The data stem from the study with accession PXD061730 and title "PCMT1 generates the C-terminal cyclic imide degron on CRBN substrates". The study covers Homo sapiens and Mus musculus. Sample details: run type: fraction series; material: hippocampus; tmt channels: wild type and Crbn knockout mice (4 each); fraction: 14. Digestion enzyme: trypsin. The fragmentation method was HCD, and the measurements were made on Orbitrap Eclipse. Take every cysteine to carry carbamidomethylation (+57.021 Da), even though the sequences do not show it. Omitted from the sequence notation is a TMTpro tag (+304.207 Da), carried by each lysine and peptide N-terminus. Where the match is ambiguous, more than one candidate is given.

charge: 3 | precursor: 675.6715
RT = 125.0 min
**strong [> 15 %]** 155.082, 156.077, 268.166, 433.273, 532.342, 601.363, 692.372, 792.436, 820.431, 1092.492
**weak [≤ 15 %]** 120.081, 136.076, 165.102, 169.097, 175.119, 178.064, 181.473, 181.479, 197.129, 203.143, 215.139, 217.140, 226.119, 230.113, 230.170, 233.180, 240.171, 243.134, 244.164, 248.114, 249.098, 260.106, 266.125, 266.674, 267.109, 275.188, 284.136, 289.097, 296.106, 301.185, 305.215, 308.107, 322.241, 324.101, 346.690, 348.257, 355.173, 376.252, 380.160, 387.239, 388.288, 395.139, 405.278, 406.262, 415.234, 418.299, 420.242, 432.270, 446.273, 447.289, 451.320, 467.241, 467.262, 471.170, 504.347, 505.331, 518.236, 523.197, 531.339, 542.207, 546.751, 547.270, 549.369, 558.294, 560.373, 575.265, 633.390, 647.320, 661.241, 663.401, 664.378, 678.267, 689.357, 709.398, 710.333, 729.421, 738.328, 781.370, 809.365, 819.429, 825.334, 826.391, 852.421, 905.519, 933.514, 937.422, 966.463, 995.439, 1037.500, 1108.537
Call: QVCQLPGLFCYAQH, probability 99%
Modified residues: only the fixed ones
Molecular formula: C84[13C]7H138N22[15N]2O24S2
Calculated mass: 2023.9933 Da
Intensity explained: 65%
Stretches of unproven order: G7-L8
Peak assignments: 120.081 -> imm F; 136.076 -> imm Y; 155.082 -> internal PG; 156.077 -> y1; 260.106 -> internal VC; 266.125 -> y2-H2O; 267.109 -> y2-NH3; 268.166 -> internal LPG; 284.136 -> y2; 289.097 -> internal CQ; 296.106 -> internal CY-CO; 305.215 -> whole tag; 308.107 -> internal FC; 324.101 -> internal CY; 355.173 -> y3; 395.139 -> internal CYA; 405.278 -> a1; 415.234 -> internal PGLF; 433.273 -> b1; 471.170 -> internal FCY; 504.347 -> a2; 518.236 -> y4; 523.197 -> internal CYAQ; 532.342 -> b2; 542.207 -> internal FCYA; 546.751 -> y9 2+; 575.265 -> internal PGLFC; 661.241 -> y5-NH3; 664.378 -> a3; 678.267 -> y5; 692.372 -> b3; 738.328 -> internal PGLFCY; 792.436 -> a4; 820.431 -> b4; 825.334 -> y6; 905.519 -> a5; 933.514 -> b5; 995.439 -> y8; 1092.492 -> y9